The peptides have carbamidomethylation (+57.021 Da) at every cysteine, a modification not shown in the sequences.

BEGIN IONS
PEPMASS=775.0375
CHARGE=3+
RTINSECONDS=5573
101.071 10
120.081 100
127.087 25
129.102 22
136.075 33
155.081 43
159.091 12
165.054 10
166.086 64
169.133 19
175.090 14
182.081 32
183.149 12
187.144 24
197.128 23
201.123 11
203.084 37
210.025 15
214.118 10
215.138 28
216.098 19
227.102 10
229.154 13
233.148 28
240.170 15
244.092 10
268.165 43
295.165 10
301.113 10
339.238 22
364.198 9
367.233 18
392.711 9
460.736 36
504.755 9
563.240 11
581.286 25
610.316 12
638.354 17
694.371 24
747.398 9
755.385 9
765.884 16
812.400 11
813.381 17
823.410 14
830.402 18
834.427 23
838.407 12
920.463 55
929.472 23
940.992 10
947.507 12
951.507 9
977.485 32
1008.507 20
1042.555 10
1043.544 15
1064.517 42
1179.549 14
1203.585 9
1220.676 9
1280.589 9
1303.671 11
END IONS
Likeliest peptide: GPIVNEGYVNTDSGPELRCVF [near certain]
PTMs: only the fixed ones
Explained intensity: 58%
Bond coverage: 15 of 20
Protein: Synaptogyrin-3 (SYNGR3, O43761)
Position in protein: 41-61
Taxon: Homo sapiens
Precursor neutral mass: 2322.091 Da
Stretches of unproven order: G1-P2, N5-E6, G7-Y8, R18-V20
Marked peaks:
mz,ion
120.08,imm. F
127.09,a(2)
136.08,imm. Y
155.08,b(2)
166.09,y(1)
214.12,internal VN
216.10,internal NT
227.10,internal PE
240.17,a(3)
244.09,internal NE
268.17,b(3)
301.11,internal NEG
339.24,a(4)
367.23,b(4)
460.74,y(7)++
581.29,y(4)
610.32,b(6)
694.37,y(5)
755.39,internal PELRCV
813.38,b(8)-NH3
823.41,y(6)
830.40,b(8)
920.46,y(7)
929.47,b(9)
977.49,y(8)
1064.52,y(9)
1179.55,y(10)
1280.59,y(11)

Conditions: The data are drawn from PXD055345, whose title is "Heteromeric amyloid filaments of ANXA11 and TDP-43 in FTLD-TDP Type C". This one is from Homo sapiens. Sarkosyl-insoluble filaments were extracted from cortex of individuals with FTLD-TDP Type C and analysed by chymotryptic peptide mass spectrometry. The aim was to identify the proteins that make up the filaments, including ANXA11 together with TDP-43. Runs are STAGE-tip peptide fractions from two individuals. Conditions of this sample: material: prefrontal cortex, sarkosyl-insoluble filament extract; clinical group: FTLD-TDP type C; extract: sarkosyl-insoluble, chymotrypsin digest; fraction: 4. Digest: chymotrypsin. The spectra come from Q Exactive Plus, and fragmentation was by HCD.